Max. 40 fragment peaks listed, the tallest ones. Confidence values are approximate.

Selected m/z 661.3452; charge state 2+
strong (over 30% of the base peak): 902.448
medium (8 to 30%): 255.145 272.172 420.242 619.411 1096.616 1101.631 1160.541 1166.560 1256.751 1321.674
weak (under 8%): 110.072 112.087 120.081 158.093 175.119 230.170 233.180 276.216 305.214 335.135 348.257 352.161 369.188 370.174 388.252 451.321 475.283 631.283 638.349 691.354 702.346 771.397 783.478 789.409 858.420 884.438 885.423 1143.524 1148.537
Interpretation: [TMTpro]-DPNGTFNPR
Confidence: confident, 99%
Modified residues: a TMTpro tag on the N-terminus
Formula: C51[13C]7H89N15[15N]2O18
Error: +0.9 ppm
Explained intensity: 58%
Taxon: Homo sapiens
Order taken from the database: P2-N3, G4-T5, F6-N7
Labelled peaks:
ion	m/z
immonium R-NH3	112.087
immonium F	120.081
y1-NH3	158.093
y1	175.119
y2-NH3	255.145
y2	272.172
cleaved tag	305.214
y3-NH3	369.188
internal PNGT	370.174
b1	420.242
internal PNGTFN	631.283
y6	691.354
b5-H2O	771.397
b5	789.409
y8-H2O	884.438
y8-NH3	885.423
y8	902.448
precursor	1321.674

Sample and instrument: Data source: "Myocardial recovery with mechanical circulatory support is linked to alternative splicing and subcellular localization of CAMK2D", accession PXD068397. In terms of species, the sample is from Homo sapiens. The protein sample was treated with trypsin for digestion. These spectra were measured on Q Exactive HF-X. Fragment peaks have been charge-reduced to 1+ wherever their charge could be determined.